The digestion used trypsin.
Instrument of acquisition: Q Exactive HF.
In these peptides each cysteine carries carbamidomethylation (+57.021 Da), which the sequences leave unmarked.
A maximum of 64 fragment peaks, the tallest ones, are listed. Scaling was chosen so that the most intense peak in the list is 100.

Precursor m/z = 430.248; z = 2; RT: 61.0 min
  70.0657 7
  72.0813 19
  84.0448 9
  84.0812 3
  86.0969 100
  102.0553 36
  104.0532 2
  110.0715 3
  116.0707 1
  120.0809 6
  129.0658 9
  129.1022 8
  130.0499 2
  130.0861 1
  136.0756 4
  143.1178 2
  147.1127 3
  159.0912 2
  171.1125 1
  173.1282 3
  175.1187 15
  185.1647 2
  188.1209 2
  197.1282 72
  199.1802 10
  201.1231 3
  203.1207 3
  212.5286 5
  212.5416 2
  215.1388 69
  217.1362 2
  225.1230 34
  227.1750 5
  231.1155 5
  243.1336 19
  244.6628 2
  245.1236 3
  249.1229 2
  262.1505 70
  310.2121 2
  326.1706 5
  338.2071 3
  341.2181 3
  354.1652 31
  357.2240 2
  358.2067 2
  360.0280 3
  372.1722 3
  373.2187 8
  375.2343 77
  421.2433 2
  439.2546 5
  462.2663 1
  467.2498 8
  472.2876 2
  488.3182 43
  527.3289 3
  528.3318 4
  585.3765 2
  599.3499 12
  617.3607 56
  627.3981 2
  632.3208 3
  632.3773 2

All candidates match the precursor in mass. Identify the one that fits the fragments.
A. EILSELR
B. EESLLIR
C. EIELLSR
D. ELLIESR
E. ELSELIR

(C)
Looking at matched b and y ions, we get 3 for A, 1 for B, 8 for C, 4 for D and 3 for E.

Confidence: almost certain
Fragment assignments: 86.0969 immonium L/I | 375.2343 y3 | 262.1505 y2 | 215.1388 a2 | 617.3607 y5 | 488.3182 y4 | 102.0553 a1 | 225.1230 b2-18 | 354.1652 b3-18 | 243.1336 b2 | 175.1187 y1 | 599.3499 y5-18 | 199.1802 int. LL-28 | 84.0448 immonium E-18 | 467.2498 b4-18 | 227.1750 int. LL | 372.1722 b3 | 173.1282 int. LS-28 | 201.1231 int. LS | 245.1236 y2-17 | 421.2433 prec-18^2+ | 357.2240 y3-18 | 244.6628 y4^2+ | 358.2067 y3-17